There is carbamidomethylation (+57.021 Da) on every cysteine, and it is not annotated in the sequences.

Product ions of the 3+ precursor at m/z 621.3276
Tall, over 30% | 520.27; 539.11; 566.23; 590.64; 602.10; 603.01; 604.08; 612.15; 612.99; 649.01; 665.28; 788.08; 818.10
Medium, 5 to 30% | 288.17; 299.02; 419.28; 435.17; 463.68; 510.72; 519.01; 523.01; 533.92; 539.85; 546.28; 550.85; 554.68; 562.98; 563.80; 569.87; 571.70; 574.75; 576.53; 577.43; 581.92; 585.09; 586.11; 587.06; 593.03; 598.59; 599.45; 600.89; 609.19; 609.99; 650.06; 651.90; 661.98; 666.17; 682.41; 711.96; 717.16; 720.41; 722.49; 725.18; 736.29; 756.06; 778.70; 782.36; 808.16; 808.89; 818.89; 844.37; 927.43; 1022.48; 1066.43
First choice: NLANPTALMLSAVM(ox)MLR
Match probability: 70%
Other candidates: NLANPTALMLSAVMM(ox)LR (25%)
The peaks do not settle the modification site.
Annotation (best match): 288.17: y2; 299.02: b3; 419.28: y3; 463.68: b9 2+; 520.27: b10 2+; 566.23: y4; 590.64: y10 2+ or b12-H2O 2+; 649.01: b13 2+; 665.28: y5; 666.17: y5 13C; 682.41: b7; 722.49: b14 2+; 736.29: y6; 782.36: y14 2+; 788.08: b15 2+; 818.10: y15 2+; 844.37: b16 2+

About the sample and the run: Proteins were proteolysed with trypsin. Spectra were acquired by CID fragmentation. The fragment scans are low resolution (about ±0.5 m/z).